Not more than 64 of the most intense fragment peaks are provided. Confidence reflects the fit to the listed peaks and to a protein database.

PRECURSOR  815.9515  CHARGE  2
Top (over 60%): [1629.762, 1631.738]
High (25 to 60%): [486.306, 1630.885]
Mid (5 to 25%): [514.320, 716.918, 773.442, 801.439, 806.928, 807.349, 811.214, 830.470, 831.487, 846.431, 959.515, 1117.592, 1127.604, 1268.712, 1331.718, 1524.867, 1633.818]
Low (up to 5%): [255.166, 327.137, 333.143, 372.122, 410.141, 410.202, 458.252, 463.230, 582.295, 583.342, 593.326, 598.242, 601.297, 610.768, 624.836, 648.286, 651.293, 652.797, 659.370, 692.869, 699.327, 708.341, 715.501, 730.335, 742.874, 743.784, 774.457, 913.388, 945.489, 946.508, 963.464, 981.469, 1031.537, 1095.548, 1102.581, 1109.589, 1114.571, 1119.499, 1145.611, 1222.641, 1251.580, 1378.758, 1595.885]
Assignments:
| m/z | ion |
|---|---|
| 486.306 | y4 |
| 773.442 | y7 |
| 830.470 | y8 |
| 959.515 | y9 |
| 1117.592 | y11 |
| 1331.718 | y12 |
| 514.320 | b4 |
| 801.439 | b7 |
| 945.489 | b9 |
| 1145.611 | b11 |
| 583.342 | b5-H2O |
| 1127.604 | b11-H2O |
Proposed sequence: SLVK(hib)SAEGSTVPLTR
Assignment confidence: highly likely
Alternatives: none
Elemental formula: C70H123N19O25
Calculated mass: 1629.8938 Da
Mass error: -3.2 ppm
Cleavages seen: 7 of 14

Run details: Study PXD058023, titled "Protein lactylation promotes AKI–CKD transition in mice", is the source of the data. Species of origin: Mus musculus. Recorded for this sample: material: kidney. Protease used: trypsin. Instrument: timsTOF Pro. Peaks come from MaxQuant's processed lists, in which most multiply charged fragments are given as 1+.